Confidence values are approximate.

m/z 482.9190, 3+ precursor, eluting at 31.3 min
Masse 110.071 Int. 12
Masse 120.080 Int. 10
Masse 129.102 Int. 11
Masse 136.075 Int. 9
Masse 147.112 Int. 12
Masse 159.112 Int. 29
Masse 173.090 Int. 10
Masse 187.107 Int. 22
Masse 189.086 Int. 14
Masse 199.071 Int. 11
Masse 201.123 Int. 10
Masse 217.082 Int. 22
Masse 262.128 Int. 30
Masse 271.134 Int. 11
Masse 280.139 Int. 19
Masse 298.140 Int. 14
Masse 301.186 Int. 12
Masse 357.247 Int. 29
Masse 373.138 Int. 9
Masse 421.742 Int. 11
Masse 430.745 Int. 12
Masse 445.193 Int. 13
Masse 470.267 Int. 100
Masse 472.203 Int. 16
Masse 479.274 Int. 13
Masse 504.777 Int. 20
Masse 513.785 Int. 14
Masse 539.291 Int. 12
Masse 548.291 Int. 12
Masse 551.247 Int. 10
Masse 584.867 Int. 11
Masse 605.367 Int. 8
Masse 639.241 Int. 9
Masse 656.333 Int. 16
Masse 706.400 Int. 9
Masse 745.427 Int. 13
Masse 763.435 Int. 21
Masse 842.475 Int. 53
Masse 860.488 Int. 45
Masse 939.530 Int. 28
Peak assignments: [(147.112, "y1"), (357.247, "y3"), (605.367, "y5"), (706.400, "y6"), (763.435, "y7"), (860.488, "y8"), (430.745, "y8++"), (479.274, "y9++"), (187.107, "b2"), (129.102, "y1-H2O"), (745.427, "y7-H2O"), (842.475, "y8-H2O"), (421.742, "y8-H2O++"), (939.530, "y9-H2O"), (470.267, "y9-H2O++"), (513.785, "y10-H2O++"), (298.140, "b3-H2O"), (472.203, "b5-H2O"), (159.112, "a2"), (189.086, "int SE-CO"), (199.071, "int SE-H2O"), (217.082, "int SE"), (120.080, "Imm-F")]
Sequences that fit: {"VSESSPPGTTFPLK": "almost certain, 99%"}
Molecular formula: C65H103N15O22
Precursor mass error: -3.5 ppm
Bond coverage: 8 of 13
Observed mass: 1445.735 Da
Order not shown by the fragments: V1-S2, E3-S5, T10-F11, P12-L13

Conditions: Experimental condition: run type: standard. The spectra were recorded with HCD fragmentation. Source: synthetic peptides.